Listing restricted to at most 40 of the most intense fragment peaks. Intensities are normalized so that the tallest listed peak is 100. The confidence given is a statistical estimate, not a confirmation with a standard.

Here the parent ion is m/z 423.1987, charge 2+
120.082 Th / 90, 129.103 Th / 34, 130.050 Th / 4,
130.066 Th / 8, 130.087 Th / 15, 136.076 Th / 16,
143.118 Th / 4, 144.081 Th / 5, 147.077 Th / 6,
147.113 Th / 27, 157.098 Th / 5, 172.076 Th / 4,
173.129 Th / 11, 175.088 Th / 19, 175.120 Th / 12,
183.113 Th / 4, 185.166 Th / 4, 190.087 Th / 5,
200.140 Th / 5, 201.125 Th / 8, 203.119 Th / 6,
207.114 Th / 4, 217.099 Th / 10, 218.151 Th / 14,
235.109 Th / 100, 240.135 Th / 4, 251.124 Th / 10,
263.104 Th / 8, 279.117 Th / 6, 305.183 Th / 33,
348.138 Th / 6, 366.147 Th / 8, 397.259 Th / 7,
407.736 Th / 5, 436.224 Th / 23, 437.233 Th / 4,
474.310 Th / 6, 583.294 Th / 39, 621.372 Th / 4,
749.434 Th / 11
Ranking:
- DFFMSAK (confidence 99%)
Chemical formula: C39H56N8O11S; Monoisotopic mass: 844.3789 Da; Cleavages seen: 5 of 6; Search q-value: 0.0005; Measured neutral mass: 844.383 Da
Matched peaks:
120.082 Th / 90 "Imm-F", 129.103 Th / 34 "y1-H2O", 130.050 Th / 4 "none",
130.066 Th / 8 "none", 130.087 Th / 15 "y1-NH3", 136.076 Th / 16 "none",
143.118 Th / 4 "none", 144.081 Th / 5 "none", 147.077 Th / 6 "none",
147.113 Th / 27 "y1", 157.098 Th / 5 "none", 172.076 Th / 4 "none",
173.129 Th / 11 "none", 175.088 Th / 19 "none", 175.120 Th / 12 "none",
183.113 Th / 4 "none", 185.166 Th / 4 "none", 190.087 Th / 5 "none",
200.140 Th / 5 "y2-H2O", 201.125 Th / 8 "y2-NH3", 203.119 Th / 6 "none",
207.114 Th / 4 "none", 217.099 Th / 10 "none", 218.151 Th / 14 "y2",
235.109 Th / 100 "a2", 240.135 Th / 4 "none", 251.124 Th / 10 "int(FM-CO)",
263.104 Th / 8 "b2", 279.117 Th / 6 "int(FM)", 305.183 Th / 33 "y3",
348.138 Th / 6 "int(FMS-H2O)", 366.147 Th / 8 "int(FMS)", 397.259 Th / 7 "none",
407.736 Th / 5 "none", 436.224 Th / 23 "y4", 437.233 Th / 4 "none",
474.310 Th / 6 "none", 583.294 Th / 39 "y5", 621.372 Th / 4 "none",
749.434 Th / 11 "none"

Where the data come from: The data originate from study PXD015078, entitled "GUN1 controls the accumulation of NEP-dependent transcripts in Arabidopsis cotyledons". Origin (species): Arabidopsis thaliana. The protease used was trypsin. Instrument for these spectra: Q Exactive.